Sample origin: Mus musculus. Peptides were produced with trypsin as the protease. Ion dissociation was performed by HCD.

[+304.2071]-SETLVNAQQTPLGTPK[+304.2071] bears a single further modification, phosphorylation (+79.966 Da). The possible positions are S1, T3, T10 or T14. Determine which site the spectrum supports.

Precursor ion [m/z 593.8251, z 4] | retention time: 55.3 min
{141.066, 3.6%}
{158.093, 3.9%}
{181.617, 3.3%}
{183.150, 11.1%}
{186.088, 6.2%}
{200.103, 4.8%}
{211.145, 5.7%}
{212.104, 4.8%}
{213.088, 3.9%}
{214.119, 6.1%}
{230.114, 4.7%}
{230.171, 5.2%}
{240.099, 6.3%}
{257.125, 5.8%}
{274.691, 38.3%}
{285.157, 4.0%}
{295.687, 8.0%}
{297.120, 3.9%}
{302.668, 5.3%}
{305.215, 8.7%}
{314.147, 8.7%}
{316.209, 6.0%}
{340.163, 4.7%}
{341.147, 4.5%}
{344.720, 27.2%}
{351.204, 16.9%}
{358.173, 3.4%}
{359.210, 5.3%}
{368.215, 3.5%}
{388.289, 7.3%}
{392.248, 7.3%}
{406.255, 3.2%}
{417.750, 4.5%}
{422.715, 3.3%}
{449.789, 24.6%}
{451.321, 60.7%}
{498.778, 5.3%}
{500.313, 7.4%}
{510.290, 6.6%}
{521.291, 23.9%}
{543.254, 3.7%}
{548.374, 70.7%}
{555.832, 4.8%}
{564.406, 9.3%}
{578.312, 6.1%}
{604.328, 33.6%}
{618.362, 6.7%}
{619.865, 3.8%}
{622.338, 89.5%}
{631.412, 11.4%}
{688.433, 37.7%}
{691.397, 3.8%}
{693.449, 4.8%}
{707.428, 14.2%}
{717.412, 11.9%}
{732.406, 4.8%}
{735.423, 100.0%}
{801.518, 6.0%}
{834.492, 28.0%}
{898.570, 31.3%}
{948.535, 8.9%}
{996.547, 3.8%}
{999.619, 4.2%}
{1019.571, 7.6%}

Localized to T14: [+304.2071]-SETLVNAQQTPLGT[+79.9663]PK[+304.2071]. Ion(s) y(6)^2+ at 498.778 and y(6) at 996.547: match for T14, no match for T10. Judged by b(3) at 622.338, b(4) at 735.423 and b(5) at 834.492, the fit is to T14 and not to T3. The modification must be on T14, not on S1, to fit b(3) at 622.338, b(4) at 735.423 and b(5) at 834.492.

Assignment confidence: firm, 99%
Peak annotations: y(1) at 451.321, y(2) at 548.374, y(2)^2+ at 274.691, y(6) at 996.547, y(6)^2+ at 498.778, b(1) at 392.248, b(2) at 521.291, b(3) at 622.338, b(4) at 735.423, b(5) at 834.492, b(6) at 948.535, b(7) at 1019.571, y(3)-H3PO4 at 631.412, y(3)-H3PO4^2+ at 316.209, y(4)-H3PO4 at 688.433, y(4)-H3PO4^2+ at 344.720, y(5)-H3PO4 at 801.518, y(6)-H3PO4 at 898.570, y(6)-H3PO4^2+ at 449.789, y(7)-H3PO4 at 999.619, y(7)-H3PO4^2+ at 500.313, b(3)-H2O at 604.328, b(4)-H2O at 717.412, a(4) at 707.428, NA-CO internal at 158.093, PL-CO internal at 183.150, NA internal at 186.088, AQ internal at 200.103, PL internal at 211.145, QT-H2O internal at 212.104, VN internal at 214.119, QT internal at 230.114, QQ internal at 257.125, VNA internal at 285.157, NAQ internal at 314.147, QQT-H2O internal at 340.163, QQT internal at 358.173, tag ion at 305.215